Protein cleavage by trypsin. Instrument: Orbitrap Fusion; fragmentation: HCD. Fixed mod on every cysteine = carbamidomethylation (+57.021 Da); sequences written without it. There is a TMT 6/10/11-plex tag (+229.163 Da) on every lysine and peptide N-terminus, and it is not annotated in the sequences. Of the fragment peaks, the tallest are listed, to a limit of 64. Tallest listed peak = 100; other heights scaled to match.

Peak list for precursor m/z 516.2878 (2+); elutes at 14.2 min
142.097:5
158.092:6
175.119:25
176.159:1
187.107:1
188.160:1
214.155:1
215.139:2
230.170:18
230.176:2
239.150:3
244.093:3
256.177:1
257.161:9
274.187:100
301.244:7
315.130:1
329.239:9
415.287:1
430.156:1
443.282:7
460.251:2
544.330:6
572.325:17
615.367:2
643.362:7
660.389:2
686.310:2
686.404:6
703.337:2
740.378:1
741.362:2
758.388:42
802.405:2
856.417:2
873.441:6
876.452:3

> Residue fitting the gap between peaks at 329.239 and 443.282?
Subtraction gives 114.043, which matches the residue mass of asparagine (N) (114.043).

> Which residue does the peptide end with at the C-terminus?
That is arginine (R).

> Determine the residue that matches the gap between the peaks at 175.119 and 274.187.
Between the peaks lies a gap of 99.068, matching valine (V), for which the residue mass is 99.068.

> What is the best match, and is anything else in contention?
VNEADVR - firm, 99%

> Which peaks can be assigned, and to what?
y1-NH3 at 158.092, y1 at 175.119, tag ion at 230.170, internal-NE at 244.093, y2-H2O at 256.177, y2-NH3 at 257.161, y2 at 274.187, a1 at 301.244, internal-NEA at 315.130, b1 at 329.239, a2 at 415.287, internal-NEAD at 430.156, b2 at 443.282, y4 at 460.251, a3 at 544.330, b3 at 572.325, a4 at 615.367, b4 at 643.362, y6-NH3 at 686.310, y6 at 703.337, b5-H2O at 740.378, b5-NH3 at 741.362, b5 at 758.388